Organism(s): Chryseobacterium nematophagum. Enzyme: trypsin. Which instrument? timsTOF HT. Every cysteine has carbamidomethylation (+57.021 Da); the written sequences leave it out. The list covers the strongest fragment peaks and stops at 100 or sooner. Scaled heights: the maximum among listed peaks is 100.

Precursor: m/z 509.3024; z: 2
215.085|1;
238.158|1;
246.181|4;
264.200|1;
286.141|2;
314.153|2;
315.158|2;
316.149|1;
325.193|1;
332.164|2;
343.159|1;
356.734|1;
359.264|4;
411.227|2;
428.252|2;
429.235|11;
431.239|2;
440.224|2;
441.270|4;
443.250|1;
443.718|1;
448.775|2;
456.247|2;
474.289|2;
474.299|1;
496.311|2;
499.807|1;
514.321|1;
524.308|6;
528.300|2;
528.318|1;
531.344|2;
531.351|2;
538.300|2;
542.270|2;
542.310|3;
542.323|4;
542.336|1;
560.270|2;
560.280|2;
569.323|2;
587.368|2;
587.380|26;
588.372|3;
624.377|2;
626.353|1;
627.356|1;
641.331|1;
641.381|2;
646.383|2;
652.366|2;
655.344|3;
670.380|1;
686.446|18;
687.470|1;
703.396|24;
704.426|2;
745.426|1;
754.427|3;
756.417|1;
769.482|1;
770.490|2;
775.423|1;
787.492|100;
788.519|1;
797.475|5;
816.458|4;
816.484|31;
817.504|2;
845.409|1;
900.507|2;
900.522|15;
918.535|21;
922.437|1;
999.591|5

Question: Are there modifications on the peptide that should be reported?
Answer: No, there is none to report.

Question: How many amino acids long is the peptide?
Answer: A total of 9 residues.

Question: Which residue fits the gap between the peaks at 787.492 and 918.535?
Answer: The peaks are 131.043 apart, matching methionine (M) with residue mass 131.040.

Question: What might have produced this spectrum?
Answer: VMTVLDIVK [99%]

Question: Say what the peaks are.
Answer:
| m/z | ion |
|---|---|
| 246.181 | y2 |
| 359.264 | y3 |
| 474.289 | y4 |
| 587.380 | y5 |
| 686.446 | y6 |
| 787.492 | y7 |
| 918.535 | y8 |
| 332.164 | b3 |
| 769.482 | y7-H2O |
| 900.522 | y8-H2O |
| 314.153 | b3-H2O |
| 641.331 | b6-H2O |
| 429.235 | int. TVLD |
| 441.270 | int. VLDI |

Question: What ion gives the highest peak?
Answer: The signal at m/z 787.492 corresponds to y7, namely the last 7 residues (TVLDIVK), charge 1+.

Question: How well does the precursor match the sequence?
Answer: Expected m/z 509.3043; deviation -3.7 ppm.